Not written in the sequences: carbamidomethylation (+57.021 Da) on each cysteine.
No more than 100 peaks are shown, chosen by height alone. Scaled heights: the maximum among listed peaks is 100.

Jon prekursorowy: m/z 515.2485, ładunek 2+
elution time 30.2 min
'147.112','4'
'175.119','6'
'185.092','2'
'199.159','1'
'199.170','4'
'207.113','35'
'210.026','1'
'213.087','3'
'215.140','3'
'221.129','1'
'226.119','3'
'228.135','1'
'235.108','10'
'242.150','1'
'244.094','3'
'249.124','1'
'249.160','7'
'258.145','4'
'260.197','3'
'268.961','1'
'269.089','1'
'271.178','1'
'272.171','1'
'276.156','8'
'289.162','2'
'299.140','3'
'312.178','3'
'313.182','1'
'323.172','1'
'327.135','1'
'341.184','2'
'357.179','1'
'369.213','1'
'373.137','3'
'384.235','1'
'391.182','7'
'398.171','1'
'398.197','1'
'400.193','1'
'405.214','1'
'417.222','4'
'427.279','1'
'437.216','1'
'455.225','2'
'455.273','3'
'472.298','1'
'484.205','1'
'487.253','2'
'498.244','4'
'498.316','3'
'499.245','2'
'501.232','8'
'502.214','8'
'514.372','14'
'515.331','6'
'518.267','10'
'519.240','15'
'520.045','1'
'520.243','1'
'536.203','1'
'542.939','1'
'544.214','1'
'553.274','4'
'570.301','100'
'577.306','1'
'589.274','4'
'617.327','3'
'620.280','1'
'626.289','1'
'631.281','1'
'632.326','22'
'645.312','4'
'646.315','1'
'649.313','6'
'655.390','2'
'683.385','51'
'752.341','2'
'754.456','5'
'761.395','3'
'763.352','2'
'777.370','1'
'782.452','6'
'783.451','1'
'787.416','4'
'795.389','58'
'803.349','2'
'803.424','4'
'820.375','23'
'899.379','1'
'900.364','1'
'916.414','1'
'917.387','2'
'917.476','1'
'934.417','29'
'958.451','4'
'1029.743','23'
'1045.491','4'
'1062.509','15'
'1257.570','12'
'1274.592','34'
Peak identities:
y1 147.112
y2 276.156
y3 391.182
y4 519.240
y5 632.326
y6 795.389
y6(2+) 398.197
y7 958.451
b2 235.108
b3 398.171
y2-18 258.145
y4-18 501.232
y4-17 502.214
a2 207.113
int(IQD) 357.179
int(QDE) 373.137
int(YIQ) 405.214
int(YIQD) 520.243
What it could be:
1. AYYIQDEK, very strong, 99%
Modified residues: none | Calculated monoisotopic mass: 1028.4815 Da | Mass error: +0.9 ppm | Backbone bonds with an ion: 7 of 7 | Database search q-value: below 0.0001 | Residues whose order the peaks leave open: none

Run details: Sample conditions: organism: Treponema phagedenis; material: cell pellet. The digestion used trypsin. Recorded on Q Exactive.